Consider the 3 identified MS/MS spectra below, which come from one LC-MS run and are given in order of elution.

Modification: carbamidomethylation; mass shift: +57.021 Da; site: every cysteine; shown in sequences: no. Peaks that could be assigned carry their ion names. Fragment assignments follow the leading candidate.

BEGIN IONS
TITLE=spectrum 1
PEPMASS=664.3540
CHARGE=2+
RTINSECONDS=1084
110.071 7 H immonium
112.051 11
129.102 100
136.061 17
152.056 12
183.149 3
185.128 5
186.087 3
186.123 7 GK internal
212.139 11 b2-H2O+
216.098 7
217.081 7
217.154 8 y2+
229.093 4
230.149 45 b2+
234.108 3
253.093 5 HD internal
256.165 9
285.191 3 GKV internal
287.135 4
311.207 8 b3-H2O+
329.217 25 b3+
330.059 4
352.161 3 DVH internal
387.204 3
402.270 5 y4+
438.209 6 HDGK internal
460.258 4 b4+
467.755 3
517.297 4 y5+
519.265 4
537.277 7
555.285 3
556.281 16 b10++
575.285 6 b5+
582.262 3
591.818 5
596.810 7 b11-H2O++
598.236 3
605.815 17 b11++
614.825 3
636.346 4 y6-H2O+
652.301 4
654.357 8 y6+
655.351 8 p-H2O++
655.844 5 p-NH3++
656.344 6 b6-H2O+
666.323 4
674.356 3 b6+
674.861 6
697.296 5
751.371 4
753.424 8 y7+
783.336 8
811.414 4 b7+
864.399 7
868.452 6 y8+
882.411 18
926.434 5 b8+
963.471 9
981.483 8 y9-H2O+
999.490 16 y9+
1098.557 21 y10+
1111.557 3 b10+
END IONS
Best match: TKVMDVHDGKVV
P(correct): 99%

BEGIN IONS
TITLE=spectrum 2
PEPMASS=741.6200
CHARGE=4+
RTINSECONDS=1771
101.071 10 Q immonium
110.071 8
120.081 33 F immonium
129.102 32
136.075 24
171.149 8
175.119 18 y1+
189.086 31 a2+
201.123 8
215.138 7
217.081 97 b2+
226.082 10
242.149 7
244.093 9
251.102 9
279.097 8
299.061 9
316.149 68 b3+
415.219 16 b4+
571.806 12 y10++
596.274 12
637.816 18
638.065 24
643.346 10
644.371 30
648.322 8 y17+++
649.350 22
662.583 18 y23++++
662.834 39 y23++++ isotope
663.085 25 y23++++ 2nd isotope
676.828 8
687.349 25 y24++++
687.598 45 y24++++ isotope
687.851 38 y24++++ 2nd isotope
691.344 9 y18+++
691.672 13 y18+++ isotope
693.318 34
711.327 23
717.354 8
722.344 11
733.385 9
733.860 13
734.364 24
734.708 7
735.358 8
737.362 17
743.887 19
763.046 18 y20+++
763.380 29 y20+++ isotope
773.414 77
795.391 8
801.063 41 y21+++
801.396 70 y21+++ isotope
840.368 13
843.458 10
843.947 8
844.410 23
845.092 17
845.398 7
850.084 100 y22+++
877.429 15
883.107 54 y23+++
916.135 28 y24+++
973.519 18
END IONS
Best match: SEVVFNSKEQGSWGREERGPGVPFQR as its M+1 isotope
P(correct): 85%

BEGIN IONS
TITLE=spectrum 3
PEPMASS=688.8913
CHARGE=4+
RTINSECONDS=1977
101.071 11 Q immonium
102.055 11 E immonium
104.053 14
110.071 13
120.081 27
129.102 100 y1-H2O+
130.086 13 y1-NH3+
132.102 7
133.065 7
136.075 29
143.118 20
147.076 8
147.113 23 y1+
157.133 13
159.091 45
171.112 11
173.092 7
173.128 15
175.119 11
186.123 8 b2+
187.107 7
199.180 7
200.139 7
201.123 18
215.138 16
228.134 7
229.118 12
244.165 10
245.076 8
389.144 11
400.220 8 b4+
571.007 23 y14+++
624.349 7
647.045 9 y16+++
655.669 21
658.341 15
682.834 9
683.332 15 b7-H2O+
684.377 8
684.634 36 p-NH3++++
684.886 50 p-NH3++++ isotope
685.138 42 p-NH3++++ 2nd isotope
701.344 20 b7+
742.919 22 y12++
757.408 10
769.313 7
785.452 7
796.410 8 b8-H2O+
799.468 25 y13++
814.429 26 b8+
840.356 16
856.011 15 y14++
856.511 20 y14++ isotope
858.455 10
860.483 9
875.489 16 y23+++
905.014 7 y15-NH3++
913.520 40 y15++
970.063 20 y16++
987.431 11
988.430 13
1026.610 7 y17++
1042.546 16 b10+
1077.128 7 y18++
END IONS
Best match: KGVDEATIIDILTKRNNAQRQQIK
P(correct): 90%

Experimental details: The sample under study is from Homo sapiens. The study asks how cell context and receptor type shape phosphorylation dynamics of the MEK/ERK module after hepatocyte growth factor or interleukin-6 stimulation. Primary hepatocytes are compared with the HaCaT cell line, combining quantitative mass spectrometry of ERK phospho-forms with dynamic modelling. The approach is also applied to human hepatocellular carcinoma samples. Fragmentation used: HCD.